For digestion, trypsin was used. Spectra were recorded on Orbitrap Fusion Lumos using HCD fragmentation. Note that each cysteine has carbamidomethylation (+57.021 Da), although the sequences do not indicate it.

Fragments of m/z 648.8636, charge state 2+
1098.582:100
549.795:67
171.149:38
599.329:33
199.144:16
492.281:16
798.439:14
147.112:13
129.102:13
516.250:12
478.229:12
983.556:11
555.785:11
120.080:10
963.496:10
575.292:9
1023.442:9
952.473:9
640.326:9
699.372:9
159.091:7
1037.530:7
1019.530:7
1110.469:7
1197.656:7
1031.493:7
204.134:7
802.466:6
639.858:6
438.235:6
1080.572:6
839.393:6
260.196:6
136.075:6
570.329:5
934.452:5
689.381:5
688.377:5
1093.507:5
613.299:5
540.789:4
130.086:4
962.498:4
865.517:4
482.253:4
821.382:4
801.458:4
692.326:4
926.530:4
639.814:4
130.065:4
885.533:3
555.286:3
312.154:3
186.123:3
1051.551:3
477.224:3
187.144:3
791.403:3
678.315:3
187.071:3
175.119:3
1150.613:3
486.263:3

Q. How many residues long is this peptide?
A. 11 residues in total.

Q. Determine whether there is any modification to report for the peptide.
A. Yep: deamidation on N3.

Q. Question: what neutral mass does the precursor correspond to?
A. 1295.713 Da, found by subtracting 1.00728 from the m/z and multiplying the difference by 2.

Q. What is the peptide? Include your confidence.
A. VVN[Deamidated]GKVEYFLK
Conf.: 99%
Lower-ranked matches: none

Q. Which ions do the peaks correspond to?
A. 147.112 [y1], 260.196 [y2], 570.329 [y4], 699.372 [y5], 798.439 [y6], 926.530 [y7], 983.556 [y8], 492.281 [y8^2+], 1098.582 [y9], 549.795 [y9^2+], 1197.656 [y10], 599.329 [y10^2+], 199.144 [b2], 1037.530 [b9], 1150.613 [b10], 129.102 [y1-18], 130.086 [y1-17], 1080.572 [y9-18], 540.789 [y9-18^2+], 171.149 [a2], 639.858 [precursor-18^2+], 186.123 [int. GK], 120.080 [imm F], 136.075 [imm Y]

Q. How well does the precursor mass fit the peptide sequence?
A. Theoretical m/z 648.8635; mass error +0.1 ppm.